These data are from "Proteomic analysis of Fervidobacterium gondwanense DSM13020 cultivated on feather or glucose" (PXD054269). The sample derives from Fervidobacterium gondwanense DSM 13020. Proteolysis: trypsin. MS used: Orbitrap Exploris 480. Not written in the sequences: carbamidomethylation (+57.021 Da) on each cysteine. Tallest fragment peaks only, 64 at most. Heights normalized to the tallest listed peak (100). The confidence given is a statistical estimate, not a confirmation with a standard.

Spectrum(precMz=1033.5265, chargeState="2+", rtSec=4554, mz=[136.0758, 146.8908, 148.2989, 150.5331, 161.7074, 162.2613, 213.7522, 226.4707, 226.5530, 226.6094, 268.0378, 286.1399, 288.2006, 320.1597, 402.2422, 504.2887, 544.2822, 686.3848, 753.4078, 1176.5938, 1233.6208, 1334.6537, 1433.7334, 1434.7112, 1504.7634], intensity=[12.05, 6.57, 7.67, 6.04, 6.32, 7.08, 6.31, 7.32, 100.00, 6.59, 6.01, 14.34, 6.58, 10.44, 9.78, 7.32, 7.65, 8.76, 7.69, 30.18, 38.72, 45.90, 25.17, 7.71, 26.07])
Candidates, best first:
1) EGVYLAVTGPTYETPAEIR	90%
Chemical formula: C93H144N22O31
Theoretical neutral mass: 2065.0368 Da
Mass error: +0.8 ppm
Bonds covered: 8 of 18
Protein match: Purine nucleoside phosphorylase (SAMN02745226_00681, A0A1M7SAX8)
Order taken from the database: E1-V3, Y4-L5, P10-E13, T14-E17, I18-R19
Fragment ions: y12 = 1334.6537 | y11 = 1233.6208 | y10 = 1176.5938 | y14 = 1504.7634 | y13 = 1433.7334 | b3 = 286.1399 | imm. Y = 136.0758 | internal GVY = 320.1597 | y6 = 686.3848 | b5-H2O = 544.2822 | y2 = 288.2006